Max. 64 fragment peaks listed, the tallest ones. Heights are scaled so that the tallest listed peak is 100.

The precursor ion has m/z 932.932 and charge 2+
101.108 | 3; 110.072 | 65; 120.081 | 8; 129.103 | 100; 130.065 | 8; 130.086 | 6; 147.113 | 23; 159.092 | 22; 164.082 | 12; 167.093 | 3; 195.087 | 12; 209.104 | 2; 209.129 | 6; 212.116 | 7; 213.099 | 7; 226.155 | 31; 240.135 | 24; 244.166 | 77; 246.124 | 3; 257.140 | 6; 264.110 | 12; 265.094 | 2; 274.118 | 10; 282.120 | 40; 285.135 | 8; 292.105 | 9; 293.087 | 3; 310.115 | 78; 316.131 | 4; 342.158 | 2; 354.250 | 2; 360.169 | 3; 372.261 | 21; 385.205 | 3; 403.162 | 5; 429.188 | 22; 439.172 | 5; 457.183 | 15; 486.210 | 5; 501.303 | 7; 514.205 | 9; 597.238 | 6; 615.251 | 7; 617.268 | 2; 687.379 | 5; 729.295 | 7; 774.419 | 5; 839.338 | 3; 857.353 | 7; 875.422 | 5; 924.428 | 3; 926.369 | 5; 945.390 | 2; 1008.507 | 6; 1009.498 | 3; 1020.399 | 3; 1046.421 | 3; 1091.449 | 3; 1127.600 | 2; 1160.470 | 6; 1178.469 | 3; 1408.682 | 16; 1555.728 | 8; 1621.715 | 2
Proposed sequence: N[+0.9840]GHFGTNQSFSWEKPK [almost certain, 99%]
Chemical formula: C84H117N23O26 | Calculated mass: 1863.8540 Da | Explained intensity: 86% | Cleavages seen: 13 of 15 | Protein match: S-adenosylmethionine synthase (eth-1, P48466) | Taxon: Neurospora crassa | Neutral mass: 1863.849 Da | Stretches of unproven order: G2-H3, S9-F10
Explained peaks:
101.108 Imm-K
110.072 Imm-H
120.081 Imm-F
129.103 y1-H2O
130.086 y1-NH3
147.113 y1
159.092 Imm-W
167.093 int(GH-CO)
195.087 int(GH)
226.155 y2-H2O
244.166 y2
246.124 int(SW-CO)
257.140 int(HF-CO)
274.118 int(SW)
282.120 a3
285.135 int(HF)
292.105 b3-H2O
293.087 b3-NH3
310.115 b3
316.131 int(WE)
342.158 int(GHF)
354.250 y3-H2O
372.261 y3
403.162 int(SWE)
429.188 a4
439.172 b4-H2O
457.183 b4
486.210 a5
501.303 y4
514.205 b5
597.238 b6-H2O
615.251 b6
687.379 y5
729.295 b7
774.419 y6
839.338 b8-H2O
857.353 b8
875.422 y15++
924.428 parent-NH3++
926.369 b9-H2O
1008.507 y8
1091.449 b10
1160.470 b11-H2O
1408.682 y12
1621.715 b14

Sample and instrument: The sample material stems from Neurospora crassa. Conditions of this sample: strain: FGSC 2489; genotype: wild type; medium: Vogel's salts, pre-grown on 2% sucrose; treatment: D-galacturonic acid + L-rhamnose; dose: 1 mM each; time: 2 minute. Digestion of the proteins employed trypsin. The peptides were measured on Q Exactive.